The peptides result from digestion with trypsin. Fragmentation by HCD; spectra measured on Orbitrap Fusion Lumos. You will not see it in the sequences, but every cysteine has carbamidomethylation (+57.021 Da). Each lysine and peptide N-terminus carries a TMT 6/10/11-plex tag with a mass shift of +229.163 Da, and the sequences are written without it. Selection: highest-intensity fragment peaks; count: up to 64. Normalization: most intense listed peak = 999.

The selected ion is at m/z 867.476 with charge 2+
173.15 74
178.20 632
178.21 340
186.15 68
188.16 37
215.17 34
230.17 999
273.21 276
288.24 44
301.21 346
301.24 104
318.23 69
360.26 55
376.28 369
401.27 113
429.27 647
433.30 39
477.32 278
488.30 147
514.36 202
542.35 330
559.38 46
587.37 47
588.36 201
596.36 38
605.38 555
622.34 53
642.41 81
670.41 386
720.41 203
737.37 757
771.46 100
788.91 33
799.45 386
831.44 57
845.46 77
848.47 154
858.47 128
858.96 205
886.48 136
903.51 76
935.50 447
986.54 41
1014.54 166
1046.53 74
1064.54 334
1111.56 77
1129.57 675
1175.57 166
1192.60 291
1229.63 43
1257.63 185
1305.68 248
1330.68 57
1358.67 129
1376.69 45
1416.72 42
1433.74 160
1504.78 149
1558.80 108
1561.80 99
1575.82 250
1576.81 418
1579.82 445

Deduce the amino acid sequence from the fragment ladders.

The precursor m/z of 867.476 at charge 2+ translates to a neutral mass of 1732.937 Da.

y-ion series, C-terminus onward, starting at 19.018 (water plus a proton):
y1 376.28: +357.26 = K(+229.16)
y2 477.32: +101.04 = T
y3 605.38: +128.06 = Q
y4 720.41: +115.03 = D
y5 848.47: +128.06 = Q
y6 935.50: +87.03 = S
y7 1064.54: +129.04 = E
y8 1192.60: +128.06 = Q
y9 1305.68: +113.08 = L/I
y10 1433.74: +128.06 = Q
The whole peptide (MH+) lies 300.20 above the last y ion, matching A with the terminal +229.16

b ladder (N-terminus first), start = proton (1.007):
b1 301.21: +300.20 = A with the terminal +229.16
b2 429.27: +128.06 = Q
b3 542.35: +113.08 = L/I
b4 670.41: +128.06 = Q
b5 799.45: +129.04 = E
b6 886.48: +87.03 = S
b7 1014.54: +128.06 = Q
b8 1129.57: +115.03 = D
b9 1257.63: +128.06 = Q
b10 1358.67: +101.04 = T
Difference between MH+ less water and the last b ion: 357.26 = K(+229.16)

The match is the peptide AQLQESQDQTK. Its calculated mass is 1732.936 Da. Caveat: nothing in these steps tells L from I.

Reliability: very high
Peak annotations: 376.28 (y1); 477.32 (y2); 605.38 (y3); 720.41 (y4); 848.47 (y5); 935.50 (y6); 1064.54 (y7); 1192.60 (y8); 1305.68 (y9); 1433.74 (y10); 301.21 (b1); 429.27 (b2); 542.35 (b3); 670.41 (b4); 799.45 (b5); 886.48 (b6); 1014.54 (b7); 1129.57 (b8); 1257.63 (b9); 1358.67 (b10); 587.37 (y3-H2O); 588.36 (y3-NH3); 831.44 (y5-NH3); 1046.53 (y7-H2O); 1175.57 (y8-NH3); 1416.72 (y10-NH3); 1111.56 (b8-H2O); 273.21 (a1); 401.27 (a2); 514.36 (a3); 642.41 (a4); 771.46 (a5); 986.54 (a7); 1229.63 (a9); 1330.68 (a10); 858.47 (p-H2O++); 858.96 (p-NH3++); 230.17 (cleaved tag)